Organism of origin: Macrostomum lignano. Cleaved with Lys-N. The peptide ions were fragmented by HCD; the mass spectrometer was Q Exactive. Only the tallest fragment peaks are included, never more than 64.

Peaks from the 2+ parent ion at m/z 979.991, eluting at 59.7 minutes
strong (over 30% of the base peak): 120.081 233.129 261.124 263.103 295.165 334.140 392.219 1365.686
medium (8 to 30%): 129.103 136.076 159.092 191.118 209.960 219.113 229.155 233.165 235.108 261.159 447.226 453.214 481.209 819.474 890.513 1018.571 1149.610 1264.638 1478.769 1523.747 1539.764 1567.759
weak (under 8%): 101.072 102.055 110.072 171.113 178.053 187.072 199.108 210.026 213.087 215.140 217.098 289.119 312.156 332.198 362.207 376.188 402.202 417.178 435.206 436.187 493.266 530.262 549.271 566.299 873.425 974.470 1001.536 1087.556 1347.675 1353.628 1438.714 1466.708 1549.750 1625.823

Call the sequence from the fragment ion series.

The precursor ion (m/z 979.991, charge 2+) has a neutral mass of 1957.967 Da.

y ladder from the C-terminus, baseline water + proton = 19.018:
y2 295.165: +276.147 = a gap that may be L/I + Y (this step gives no order)
y3 392.219: +97.054 = P
y4 493.266: +101.047 = T
y? 819.474: +326.208 = a gap (residues unknown)
y? 890.513: +71.039 = A
y? 1018.571: +128.058 = Q
y? 1149.610: +131.039 = M
y? 1264.638: +115.028 = D
y? 1365.686: +101.048 = T
y? 1478.769: +113.083 = L/I
Gap between the last y ion and the whole peptide (MH+): 480.21 = a gap (residues unknown)

Take a proton (1.007) as the start and read the b series from the N-terminus:
b2 263.103: +262.096 = a gap that may be D + F, or M + M (this step gives no order)
b3 334.140: +71.037 = A
b4 481.209: +147.069 = F
b? 1353.628: +872.419 = a gap (residues unknown)
b? 1466.708: +113.080 = L/I
b? 1567.759: +101.051 = T
The whole peptide (MH+ - H2O) lies 373.21 above the last b ion, matching a gap (residues unknown)

The complement of y 819.474 lies 213.12 from b 1353.628: a gap that may be G + R, or N + V (this step gives no order)

From these steps alone: <262.096>AFLTDMQA<213.12>LTP<276.147>. Read L as L or I.

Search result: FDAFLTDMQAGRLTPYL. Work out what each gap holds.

- FD: calculated 262.095, observed 262.096
- GR: calculated 213.123, observed 213.12
- YL: calculated 276.147, observed 276.147
Peptide mass: 1957.961 Da (calculated).

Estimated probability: 0.99
Matched peaks: immonium Q at 101.07, immonium F at 120.08, immonium Y at 136.08, int(TP-28) at 171.11, int(DA) at 187.07, int(AF-28) at 191.12, int(TP) at 199.11, int(LT) at 215.14, int(AF) at 219.11, int(PY-28) at 233.13, int(FL-28) at 233.17, a2 at 235.11, int(PY) at 261.12, int(FL) at 261.16, b2 at 263.10, y2 at 295.17, int(AFL) at 332.20, b3 at 334.14, int(FLT) at 362.21, y3 at 392.22, int(DAFL) at 447.23, a4 at 453.21, b4 at 481.21, y4 at 493.27, y10-18(2+) at 566.30, y7 at 819.47, y8 at 890.51, y9-17 at 1001.54, y9 at 1018.57, y10 at 1149.61, y11 at 1264.64, y12-18 at 1347.68, b12 at 1353.63, y12 at 1365.69, a13 at 1438.71, b13 at 1466.71, y13 at 1478.77, a14 at 1539.76, b14-18 at 1549.75, b14 at 1567.76